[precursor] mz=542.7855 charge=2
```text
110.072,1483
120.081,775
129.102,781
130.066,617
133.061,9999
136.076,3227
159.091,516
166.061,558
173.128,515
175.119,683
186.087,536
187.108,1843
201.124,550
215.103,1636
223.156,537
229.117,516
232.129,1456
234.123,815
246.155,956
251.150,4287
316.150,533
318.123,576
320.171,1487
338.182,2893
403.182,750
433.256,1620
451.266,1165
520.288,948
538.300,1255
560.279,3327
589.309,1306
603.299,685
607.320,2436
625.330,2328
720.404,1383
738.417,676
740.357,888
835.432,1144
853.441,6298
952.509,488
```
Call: LHSISSIDVN (prob. 0.99)
Modifications: none
Formula: C46H77N13O17
Monoisotopic mass: 1083.5560 Da
Matched intensity: 72%
Cleavages seen: 8 of 9
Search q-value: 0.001
Source protein: Low-density lipoprotein receptor (LDLR, P01130)
Organism: Homo sapiens
Neutral mass: 1083.556 Da
Specificity: one end was not made by the enzyme
Order taken from the database: L1-H2
Fragment annotation:
```text
110.072,1483 Imm-H
120.081,775 none
129.102,781 none
130.066,617 none
133.061,9999 y1
136.076,3227 none
159.091,516 none
166.061,558 none
173.128,515 int SI-CO
175.119,683 none
186.087,536 none
187.108,1843 none
201.124,550 int SI
215.103,1636 y2-NH3
223.156,537 a2
229.117,516 int ID
232.129,1456 y2
234.123,815 none
246.155,956 none
251.150,4287 b2
316.150,533 int SID
318.123,576 none
320.171,1487 b3-H2O
338.182,2893 b3
403.182,750 int SSID
433.256,1620 b4-H2O
451.266,1165 b4
520.288,948 b5-H2O
538.300,1255 b5
560.279,3327 none
589.309,1306 none
603.299,685 none
607.320,2436 b6-H2O
625.330,2328 b6
720.404,1383 b7-H2O
738.417,676 b7
740.357,888 none
835.432,1144 b8-H2O
853.441,6298 b8
952.509,488 b9
```

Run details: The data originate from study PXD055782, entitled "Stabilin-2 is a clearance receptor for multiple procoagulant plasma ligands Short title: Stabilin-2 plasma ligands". Species sampled: Homo sapiens. The study looks for plasma proteins cleared by the receptor stabilin-2, whose damaging variants are linked to venous thrombosis. Cells stably expressing stabilin-2 fused to TurboID were incubated with human plasma and biotin. Biotinylated proteins from endocytic vesicles were purified on streptavidin and identified by mass spectrometry to find stabilin-2 specific ligands. Recorded for this sample: material: cultured cells incubated with human plasma; treatment: human plasma and biotin (TurboID proximity labeling); extract: streptavidin pull-down of biotinylated proteins. The digesting enzyme was trypsin. Spectra from Q Exactive, fragmentation method HCD.